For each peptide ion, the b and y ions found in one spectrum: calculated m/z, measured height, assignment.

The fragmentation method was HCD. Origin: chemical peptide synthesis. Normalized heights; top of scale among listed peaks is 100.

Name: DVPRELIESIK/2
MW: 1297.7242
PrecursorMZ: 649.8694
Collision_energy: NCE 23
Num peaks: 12
147.11 17 y1
215.10 3 b2
260.20 5 y2
347.23 13 y3
476.27 3 y4
520.27 5 b9(2+)
542.82 18 y9(2+)
592.36 100 y10(2+)
710.38 3 b6
823.47 5 b7
1039.54 7 b9
1152.63 13 b10

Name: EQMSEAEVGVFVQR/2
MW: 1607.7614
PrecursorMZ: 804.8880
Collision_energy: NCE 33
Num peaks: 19
175.12 26 y1
258.11 65 b2
303.18 17 y2
389.15 7 b3
402.25 16 y3
476.18 2 b4
549.31 45 y4
605.22 3 b5
648.38 14 y5
676.26 2 b6
705.40 100 y6
804.47 82 y7
904.37 1 b8
933.52 49 y8
1004.55 74 y9
1133.59 30 y10
1207.53 1 b11
1220.63 56 y11
1351.67 40 y12

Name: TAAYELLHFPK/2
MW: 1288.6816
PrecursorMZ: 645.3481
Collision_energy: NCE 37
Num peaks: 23
147.11 10 y1
173.09 100 b2
244.13 37 b3
244.17 37 y2
377.73 1 y6(2+)
391.23 27 y3
407.19 4 b4
442.26 1 y7(2+)
523.79 5 y8(2+)
528.29 18 y4
536.24 3 b5
559.31 4 y9(2+)
572.30 1 b10(2+)
594.82 1 y10(2+)
641.38 14 y5
649.32 3 b6
754.46 14 y6
762.40 1 b7
883.50 14 y7
899.46 2 b8
1046.57 10 y8
1117.60 8 y9
1188.64 1 y10

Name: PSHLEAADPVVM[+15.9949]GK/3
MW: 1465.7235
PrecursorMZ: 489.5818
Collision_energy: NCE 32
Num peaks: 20
147.11 80 y1
185.09 52 b2
204.13 16 y2
282.64 36 b5(2+)
318.16 66 b6(2+)
322.15 28 b3
323.68 100 y6(2+)
351.17 27 y3
353.68 15 b7(2+)
411.19 34 b8(2+)
435.24 61 b4
450.24 60 y4
549.31 49 y5
564.28 31 b5
632.31 15 b12(2+)
635.31 35 b6
646.36 68 y6
706.35 18 b7
821.38 35 b8
832.42 13 y8

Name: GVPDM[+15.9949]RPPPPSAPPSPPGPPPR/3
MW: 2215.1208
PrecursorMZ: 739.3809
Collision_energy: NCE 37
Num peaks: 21
157.10 9 b2
175.12 11 y1
272.17 7 y2
310.68 18 y6(2+)
359.21 90 y7(2+)
451.25 12 y9(2+)
466.28 8 y4
482.24 8 b9(2+)
499.77 100 y10(2+)
523.30 9 y5
620.35 36 y6
717.40 43 y7
804.44 26 y8
901.49 84 y9
924.48 6 y18(2+)
998.54 92 y10
1030.52 7 y20(2+)
1156.61 7 y12
1218.59 9 b12
1253.66 12 y13
1544.82 8 y16

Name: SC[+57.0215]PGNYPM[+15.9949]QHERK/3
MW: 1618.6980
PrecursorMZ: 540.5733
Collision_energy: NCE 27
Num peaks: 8
248.07 22 b2
303.21 1 y2
471.23 2 y7(2+)
552.77 1 y8(2+)
609.79 1 y9(2+)
638.30 5 y10(2+)
686.82 100 y11(2+)
941.46 3 y7

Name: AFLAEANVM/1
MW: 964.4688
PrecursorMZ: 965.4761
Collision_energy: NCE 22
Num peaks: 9
332.20 7 b3
403.23 6 b4
532.28 18 b5
563.25 5 y5
603.31 22 b6
634.29 6 y6
717.36 32 b7
747.37 6 y7
816.43 100 b8

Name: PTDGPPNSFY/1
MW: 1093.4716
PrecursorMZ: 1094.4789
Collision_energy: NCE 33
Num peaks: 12
199.11 3 b2
314.13 4 b3
371.16 14 b4
468.21 19 b5
627.28 15 y5
679.30 14 b7
724.33 100 y6
766.34 10 b8
781.35 16 y7
896.38 6 y8
913.41 8 b9
997.43 2 y9

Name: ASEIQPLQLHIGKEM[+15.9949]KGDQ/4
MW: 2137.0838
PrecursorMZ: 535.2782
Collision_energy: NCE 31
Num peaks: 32
147.08 15 y1
159.08 28 b2
262.10 2 y2
288.12 28 b3
319.12 1 y3
386.86 1 y10(3+)
401.20 7 b4
424.55 1 y11(3+)
426.20 2 y7(2+)
447.22 5 y4
454.71 7 y8(2+)
467.24 2 y12(3+)
504.93 4 y13(3+)
511.25 11 y9(2+)
529.26 2 b5
537.28 90 y14(3+)
579.78 17 y10(2+)
579.97 1 y15(3+)
594.26 5 y5
626.31 1 b6
636.32 18 y11(2+)
700.35 27 y12(2+)
723.30 4 y6
756.90 19 y13(2+)
805.42 100 y14(2+)
851.39 2 y7
869.45 2 y15(2+)
908.41 14 y8
925.99 1 y16(2+)
1021.50 6 y9
1158.56 4 y10
1271.64 2 y11

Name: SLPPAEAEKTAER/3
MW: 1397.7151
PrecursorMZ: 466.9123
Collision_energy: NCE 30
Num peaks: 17
175.12 9 y1
201.12 15 b2
238.63 1 y4(2+)
302.67 1 y5(2+)
375.20 4 y3
402.71 1 y7(2+)
467.24 20 y8(2+)
476.25 11 y4
502.75 6 y9(2+)
551.28 69 y10(2+)
599.81 100 y11(2+)
604.34 3 y5
733.38 2 y6
804.42 5 y7
933.46 5 y8
1004.50 4 y9
1101.55 6 y10

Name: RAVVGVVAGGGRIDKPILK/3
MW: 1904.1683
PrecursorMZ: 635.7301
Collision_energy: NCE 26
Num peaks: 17
147.11 30 y1
260.20 27 y2
341.22 10 b7(2+)
376.74 5 b8(2+)
470.33 10 y4
483.30 5 b5
540.33 20 b12(2+)
582.37 23 b6
598.43 26 y5
654.38 100 b14(2+)
681.44 12 b7
718.43 38 b15(2+)
766.95 3 b16(2+)
809.50 22 b9
823.50 49 b17(2+)
875.04 6 y18(2+)
880.04 35 b18(2+)